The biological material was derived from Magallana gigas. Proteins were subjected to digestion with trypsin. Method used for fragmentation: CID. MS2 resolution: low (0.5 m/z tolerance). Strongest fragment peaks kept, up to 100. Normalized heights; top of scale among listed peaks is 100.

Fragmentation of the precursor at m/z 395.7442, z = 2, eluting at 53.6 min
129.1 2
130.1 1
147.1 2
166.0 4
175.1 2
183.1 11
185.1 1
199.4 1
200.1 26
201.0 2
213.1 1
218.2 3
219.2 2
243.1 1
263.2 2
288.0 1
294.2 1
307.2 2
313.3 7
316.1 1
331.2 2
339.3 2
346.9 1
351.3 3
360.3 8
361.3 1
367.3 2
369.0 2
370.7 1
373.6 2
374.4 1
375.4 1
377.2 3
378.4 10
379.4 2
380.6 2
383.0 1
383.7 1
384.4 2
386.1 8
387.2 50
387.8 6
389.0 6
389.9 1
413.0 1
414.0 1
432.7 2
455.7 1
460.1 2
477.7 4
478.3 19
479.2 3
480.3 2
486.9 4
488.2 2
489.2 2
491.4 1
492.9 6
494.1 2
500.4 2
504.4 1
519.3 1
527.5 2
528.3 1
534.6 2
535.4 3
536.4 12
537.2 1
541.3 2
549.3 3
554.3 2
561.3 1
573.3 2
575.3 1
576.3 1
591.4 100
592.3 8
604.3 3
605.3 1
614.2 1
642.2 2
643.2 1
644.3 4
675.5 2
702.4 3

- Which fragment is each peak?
  y1 +K = 147.1; y2 +A = 218.2; y3 +L = 331.2; y4 +F = 478.3; y5 +L = 591.4; y6^2 +Q = 360.3; b2 +AQ = 200.1; b4 +LF = 460.1; b5 +L = 573.3; b6 +A = 644.3; y6-17 = 702.4; b2-17 = 183.1; precursor-18^2 = 387.2; y4+i = 479.2; y5+i = 592.3

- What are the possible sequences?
  AQLFLAK
P(correct): 0.99

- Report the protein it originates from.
  Uncharacterized protein (A0A8W8KZA3), residues 285 to 291.